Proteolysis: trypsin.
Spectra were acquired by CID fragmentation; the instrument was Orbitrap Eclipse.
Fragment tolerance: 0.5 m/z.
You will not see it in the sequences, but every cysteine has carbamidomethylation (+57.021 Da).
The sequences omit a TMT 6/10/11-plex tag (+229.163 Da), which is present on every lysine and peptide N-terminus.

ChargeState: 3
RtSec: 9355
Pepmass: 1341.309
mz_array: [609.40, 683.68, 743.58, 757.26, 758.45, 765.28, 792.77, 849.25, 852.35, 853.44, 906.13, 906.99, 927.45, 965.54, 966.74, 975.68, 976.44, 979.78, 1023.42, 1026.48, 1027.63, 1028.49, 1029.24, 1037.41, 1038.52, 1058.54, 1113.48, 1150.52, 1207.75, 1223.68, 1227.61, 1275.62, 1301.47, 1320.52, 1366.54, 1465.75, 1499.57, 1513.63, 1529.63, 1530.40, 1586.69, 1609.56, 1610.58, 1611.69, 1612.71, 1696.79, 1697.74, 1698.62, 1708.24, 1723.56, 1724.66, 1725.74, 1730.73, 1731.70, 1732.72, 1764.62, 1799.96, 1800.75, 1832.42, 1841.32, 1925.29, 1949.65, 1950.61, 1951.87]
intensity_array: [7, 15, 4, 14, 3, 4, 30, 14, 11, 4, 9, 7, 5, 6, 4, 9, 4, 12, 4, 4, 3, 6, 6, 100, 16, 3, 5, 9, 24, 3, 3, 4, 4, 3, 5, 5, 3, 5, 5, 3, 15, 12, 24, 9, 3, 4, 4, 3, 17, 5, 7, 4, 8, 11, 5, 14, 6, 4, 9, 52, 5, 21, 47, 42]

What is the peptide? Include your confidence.
IPPNFEVSHDFAINFDPENPECEEISGVIASYR (firm)

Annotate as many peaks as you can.
1037.41 = b16++, 792.77 = b12++, 1949.65 = y17+, 683.68 = b10++, 849.25 = b13++, 757.26 = b11++ or y13++, 979.78 = b15++, 1609.56 = y14+, 852.35 = y8+, 906.13 = b14++, 975.68 = y17++, 1150.52 = b18++, 965.54 = y9+, 1723.56 = y15+, 927.45 = b6+, 1113.48 = b8+, 1366.54 = y12-NH3+, 1026.48 = b7+, 853.44 = y8+ isotope, 765.28 = y7+, 1697.74 = b13+ isotope, 1696.79 = b13+, 1027.63 = b7+ isotope, 1223.68 = y11+

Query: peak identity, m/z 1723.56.
Ion y15+ is the peak at m/z 1723.56: the last 15 residues (NPECEEISGVIASYR), charge 1+.

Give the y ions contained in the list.
y7, y8, y9, y11, y14, y15 and y17.

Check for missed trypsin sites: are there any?
None were missed.